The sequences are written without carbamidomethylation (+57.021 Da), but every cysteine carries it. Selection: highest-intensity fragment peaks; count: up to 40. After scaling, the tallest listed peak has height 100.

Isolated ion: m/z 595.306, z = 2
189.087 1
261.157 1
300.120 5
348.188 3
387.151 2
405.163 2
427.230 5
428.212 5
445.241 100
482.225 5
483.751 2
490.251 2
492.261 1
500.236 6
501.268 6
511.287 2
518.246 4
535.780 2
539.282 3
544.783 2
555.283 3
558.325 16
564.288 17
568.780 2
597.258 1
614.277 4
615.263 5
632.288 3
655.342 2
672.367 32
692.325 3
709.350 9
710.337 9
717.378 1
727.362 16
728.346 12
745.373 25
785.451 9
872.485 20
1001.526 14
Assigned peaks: 189.087 = b2, 261.157 = y2, 300.120 = b3-H2O, 348.188 = y3, 387.151 = b4-H2O, 405.163 = b4, 427.230 = y4-H2O, 428.212 = y4-NH3, 445.241 = y4, 490.251 = a5, 492.261 = y9-H2O++, 500.236 = b5-H2O, 501.268 = y9++, 518.246 = b5, 535.780 = y10-H2O++, 544.783 = y10++, 558.325 = y5, 614.277 = b6-H2O, 615.263 = b6-NH3, 632.288 = b6, 655.342 = y6-NH3, 672.367 = y6, 717.378 = a7, 727.362 = b7-H2O, 728.346 = b7-NH3, 745.373 = b7, 785.451 = y7, 872.485 = y8, 1001.526 = y9
First choice: TSESLNLPSNK
Estimated probability: 0.99
Formula: C49H84N14O20
Calculated mass: 1188.5986 Da
Matched intensity: 84%
Bonds covered: 9 of 10
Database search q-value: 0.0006
Cleavage: one end was not made by the enzyme
Order taken from the database: N10-K11

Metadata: The origin of the sample is Plasmodium falciparum 3D7. Experimental condition: material: schizonts (in human erythrocytes); extract: anti-HA immunoprecipitate, SDS-PAGE gel band; fraction: gel band A. Proteolysis was carried out with trypsin. Spectra were recorded on Orbitrap Fusion Lumos using CID fragmentation.